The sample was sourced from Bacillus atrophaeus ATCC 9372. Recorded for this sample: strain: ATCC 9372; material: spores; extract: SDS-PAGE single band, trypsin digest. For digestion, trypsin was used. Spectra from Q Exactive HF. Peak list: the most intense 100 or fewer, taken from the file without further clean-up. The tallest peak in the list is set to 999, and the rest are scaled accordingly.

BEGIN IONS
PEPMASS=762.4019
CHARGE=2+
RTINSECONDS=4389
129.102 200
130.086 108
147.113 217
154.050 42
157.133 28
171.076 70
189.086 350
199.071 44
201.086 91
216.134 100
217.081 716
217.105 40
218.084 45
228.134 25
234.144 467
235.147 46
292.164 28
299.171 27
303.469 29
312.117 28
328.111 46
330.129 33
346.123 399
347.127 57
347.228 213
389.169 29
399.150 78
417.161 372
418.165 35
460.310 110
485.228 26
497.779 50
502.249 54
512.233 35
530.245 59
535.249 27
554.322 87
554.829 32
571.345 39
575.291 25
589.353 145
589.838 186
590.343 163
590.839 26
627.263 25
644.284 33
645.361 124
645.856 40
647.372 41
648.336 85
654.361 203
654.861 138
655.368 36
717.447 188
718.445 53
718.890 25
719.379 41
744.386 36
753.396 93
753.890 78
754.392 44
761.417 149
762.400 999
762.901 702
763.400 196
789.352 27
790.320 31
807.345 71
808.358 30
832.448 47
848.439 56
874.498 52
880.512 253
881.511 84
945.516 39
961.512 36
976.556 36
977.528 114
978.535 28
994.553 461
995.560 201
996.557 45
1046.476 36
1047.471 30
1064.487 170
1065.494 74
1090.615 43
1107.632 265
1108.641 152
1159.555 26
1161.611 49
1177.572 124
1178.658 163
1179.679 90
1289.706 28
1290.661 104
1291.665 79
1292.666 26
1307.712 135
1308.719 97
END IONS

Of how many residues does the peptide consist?
13 residues in total.

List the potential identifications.
SEEALNYKEILSK (prob. 99%)

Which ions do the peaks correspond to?
y1 (147.113), y2 (234.144), y3 (347.228), y4 (460.310), y5 (589.353), y6 (717.447), y7 (880.512), y8 (994.553), y8^2+ (497.779), y9 (1107.632), y9^2+ (554.322), y10 (1178.658), y10^2+ (589.838), y11 (1307.712), y11^2+ (654.361), y12^2+ (718.890), b2 (217.081), b3 (346.123), b4 (417.161), b5 (530.245), b6 (644.284), b7 (807.345), b9 (1064.487), b10 (1177.572), b11 (1290.661), y1-H2O (129.102), y1-NH3 (130.086), y2-H2O (216.134), y5-H2O (571.345), y8-NH3 (977.528), y9-NH3 (1090.615), y11-H2O (1289.706), y11-H2O^2+ (645.361), b2-H2O (199.071), b3-H2O (328.111), b4-H2O (399.150), b5-H2O (512.233), b6-NH3 (627.263), b7-NH3 (790.320), b9-H2O (1046.476), b10-H2O (1159.555), a2 (189.086), a5 (502.249), parent-H2O^2+ (753.396), parent^2+ (762.400), int(EA) (201.086), int(LN) (228.134), int(YK) (292.164), int(ALN) (299.171), int(EEA-H2O) (312.117), int(EEA) (330.129), int(NYKE) (535.249), b2 iso1 (218.084), y2 iso1 (235.147), b3 iso1 (347.127), b4 iso1 (418.165), y9^2+ iso1 (554.829), y10^2+ iso1 (590.343), y11^2+ iso1 (654.861), y11^2+ iso2 (655.368), y6 iso1 (718.445), parent^2+ iso1 (762.901), parent^2+ iso2 (763.400), y7 iso1 (881.511), y8-NH3 iso1 (978.535), y8 iso1 (995.560), y8 iso2 (996.557), b9-H2O iso1 (1047.471), b9 iso1 (1065.494), y9 iso1 (1108.641), b11 iso1 (1291.665), b11 iso2 (1292.666), y11 iso1 (1308.719)

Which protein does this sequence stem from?
Pyruvate kinase (BATR1942_12375, A0ABM5M011), residues 335 to 347.